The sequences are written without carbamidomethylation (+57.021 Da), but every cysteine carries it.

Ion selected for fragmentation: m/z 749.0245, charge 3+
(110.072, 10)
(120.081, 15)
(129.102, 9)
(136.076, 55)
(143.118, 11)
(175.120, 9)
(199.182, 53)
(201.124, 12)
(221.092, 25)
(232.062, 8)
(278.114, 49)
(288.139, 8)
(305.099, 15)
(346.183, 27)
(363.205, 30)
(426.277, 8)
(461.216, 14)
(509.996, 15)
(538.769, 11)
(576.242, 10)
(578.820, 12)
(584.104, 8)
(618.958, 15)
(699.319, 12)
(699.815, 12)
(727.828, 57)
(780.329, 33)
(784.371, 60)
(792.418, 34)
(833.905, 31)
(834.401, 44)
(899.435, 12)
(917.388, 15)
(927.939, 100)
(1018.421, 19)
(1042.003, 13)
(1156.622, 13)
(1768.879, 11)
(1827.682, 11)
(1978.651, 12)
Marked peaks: 175.120 y1+ +R | 346.183 y3+ +NG | 461.216 y4+ +D | 576.242 y5+ +D | 780.329 y7+ +GF | 917.388 y8+ +H | 1018.421 y9+ +T | 699.319 y12++ +HEI | 727.828 y13++ +G | 784.371 y14++ +I | 833.905 y15++ +V | 899.435 y16++ +M | 927.939 y17++ +G | 221.092 b2+ +YG | 278.114 b3+ +G | 288.139 int GMV | 110.072 H immonium | 120.081 F immonium | 136.076 Y immonium | 699.815 y12++ iso1 | 834.401 y15++ iso1
What it could be:
- YGGIGMVIGHEITHGFDDNGR (0.99)
Modified residues: none | Protein: Neprilysin (MME, P08473) | Organism: Homo sapiens | Neutral mass: 2244.052 Da | Order not fixed by the main ion series: Y1-G2, H10-I12, G15-F16, N19-G20

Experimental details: The analysed material came from Homo sapiens. The experiment used HCD for fragmentation.